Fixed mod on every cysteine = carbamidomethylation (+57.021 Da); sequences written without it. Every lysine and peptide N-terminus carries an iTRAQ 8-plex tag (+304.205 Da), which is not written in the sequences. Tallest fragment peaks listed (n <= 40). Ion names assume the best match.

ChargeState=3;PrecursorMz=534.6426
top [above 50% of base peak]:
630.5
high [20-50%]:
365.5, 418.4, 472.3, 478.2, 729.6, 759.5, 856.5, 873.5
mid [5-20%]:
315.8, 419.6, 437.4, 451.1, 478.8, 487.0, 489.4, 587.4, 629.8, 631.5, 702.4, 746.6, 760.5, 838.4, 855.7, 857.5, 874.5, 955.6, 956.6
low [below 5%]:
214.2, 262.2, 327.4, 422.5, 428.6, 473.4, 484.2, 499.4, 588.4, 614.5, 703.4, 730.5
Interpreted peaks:
630.5 → b3
418.4 → b1
759.5 → y7
873.5 → y8
365.5 → b4++
472.3 → y4
856.5 → y8-NH3
729.6 → b4
437.4 → y8++
631.5 → b3 iso1
487.0 → y9++
451.1 → b6++
587.4 → y5
702.4 → y6
955.6 → y9-NH3
760.5 → y7 iso1
419.6 → b1 iso1
874.5 → y8 iso1
315.8 → b3++
489.4 → a2
956.6 → y9-NH3 iso1
857.5 → y8-NH3 iso1
730.5 → b4 iso1
614.5 → b9++
473.4 → y4 iso1
262.2 → y2
588.4 → y5 iso1
703.4 → y6 iso1
Interpretation: LVIVNGDDPLSR - 99%
Elemental formula: C63[13C]7H120N19[15N]O22; Calculated mass: 1600.9091 Da; Precursor mass error: -2.0 ppm; Explained intensity: 85%; Bonds covered: 9 of 11; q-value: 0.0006; Protein: DNA-directed RNA polymerase subunit (Polr2a, D4A5A6); Position in protein: 1020-1031

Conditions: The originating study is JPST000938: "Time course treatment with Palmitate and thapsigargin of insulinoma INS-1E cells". Taxon: Rattus rattus. Conditions of this sample: material: INS-1E insulinoma cells; strain: INS-1E. Enzyme: trypsin. The spectra come from LTQ Orbitrap Velos, and fragmentation was by CID. MS2 resolution: low (0.5 m/z tolerance).